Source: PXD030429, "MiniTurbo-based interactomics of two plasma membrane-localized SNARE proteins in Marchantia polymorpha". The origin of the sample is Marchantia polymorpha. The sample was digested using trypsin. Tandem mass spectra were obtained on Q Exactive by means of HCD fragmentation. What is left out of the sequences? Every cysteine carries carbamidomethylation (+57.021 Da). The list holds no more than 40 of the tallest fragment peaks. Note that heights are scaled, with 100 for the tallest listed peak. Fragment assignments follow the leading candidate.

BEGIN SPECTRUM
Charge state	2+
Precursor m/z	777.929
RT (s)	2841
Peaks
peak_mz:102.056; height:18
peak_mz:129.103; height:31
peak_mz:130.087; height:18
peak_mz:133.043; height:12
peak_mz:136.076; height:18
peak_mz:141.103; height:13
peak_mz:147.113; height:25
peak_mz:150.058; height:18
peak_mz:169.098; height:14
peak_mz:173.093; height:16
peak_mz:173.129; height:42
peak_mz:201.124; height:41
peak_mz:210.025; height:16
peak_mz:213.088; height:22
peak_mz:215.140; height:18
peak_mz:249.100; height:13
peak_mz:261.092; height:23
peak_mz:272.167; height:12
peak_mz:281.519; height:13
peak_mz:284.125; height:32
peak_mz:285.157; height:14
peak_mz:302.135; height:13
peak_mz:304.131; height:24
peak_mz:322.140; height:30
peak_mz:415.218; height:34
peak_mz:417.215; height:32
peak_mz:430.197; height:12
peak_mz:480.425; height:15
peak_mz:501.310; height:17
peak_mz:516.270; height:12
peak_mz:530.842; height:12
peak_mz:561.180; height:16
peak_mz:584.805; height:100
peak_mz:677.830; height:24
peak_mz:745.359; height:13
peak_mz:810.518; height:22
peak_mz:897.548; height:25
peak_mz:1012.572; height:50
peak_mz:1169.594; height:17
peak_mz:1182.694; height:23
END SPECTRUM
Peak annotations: 272.167 (y2 +PR), 501.310 (y4 +TK), 810.518 (y7 +PVL), 897.548 (y8 +S), 1012.572 (y9 +D), 1182.694 (y11 +GI), 173.093 (b2 +AT), 302.135 (b3 +E), 430.197 (b5 +AG), 284.125 (b3-H2O), 102.056 (Imm-E)
Candidate: ATEAGIDSPVLTKPR
Confidence in the match: 99%
Elemental formula: C67H115N19O23
Calculated mass: 1553.8413 Da
Matched intensity: 26%
Backbone bonds with an ion: 9 of 14
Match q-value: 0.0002